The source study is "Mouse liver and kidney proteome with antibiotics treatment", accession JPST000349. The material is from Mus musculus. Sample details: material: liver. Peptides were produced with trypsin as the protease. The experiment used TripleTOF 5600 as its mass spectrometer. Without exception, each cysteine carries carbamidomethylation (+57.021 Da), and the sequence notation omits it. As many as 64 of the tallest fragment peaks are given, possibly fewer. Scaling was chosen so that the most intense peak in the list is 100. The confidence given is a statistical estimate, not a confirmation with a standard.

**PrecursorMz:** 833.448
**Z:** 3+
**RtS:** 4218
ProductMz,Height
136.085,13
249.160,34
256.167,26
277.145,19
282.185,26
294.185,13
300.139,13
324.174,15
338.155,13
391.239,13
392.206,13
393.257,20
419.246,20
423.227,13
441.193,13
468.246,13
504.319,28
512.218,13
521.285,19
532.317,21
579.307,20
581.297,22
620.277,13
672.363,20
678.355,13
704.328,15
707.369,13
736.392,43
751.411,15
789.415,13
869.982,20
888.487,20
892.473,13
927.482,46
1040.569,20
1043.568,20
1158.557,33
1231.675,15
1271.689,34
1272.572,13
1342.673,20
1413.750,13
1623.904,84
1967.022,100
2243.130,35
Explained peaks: b3 (256.167) | int(PLA) (282.185) | y2 (294.185) | y3 (393.257) | a5 (504.319) | b5 (532.317) | y13 2+ (707.369) | y6 (736.392) | y16 2+ (869.982) | y17 2+ (927.482) | y19 2+ (1040.569) | y9 (1043.568) | y11 (1271.689) | y13 (1413.750) | y15 (1623.904) | y18 (1967.022) | y20 (2243.130)
Proposed peptides:
1) AAIYLLDDPLAALDAHVSQQVFK 99%
Modifications: none
Intensity explained: 54%
Backbone bonds with an ion: 12 of 22
From protein: ATP-binding cassette sub-family C member 6 (Abcc6, Q9R1S7)
Residues: 769-791
Protein's organism: Mus musculus
Observed mass: 2497.322 Da
Order not fixed by the main ion series: A1-I3, P9-L10, L13-D14, A15-V17, S18-Q20, F22-K23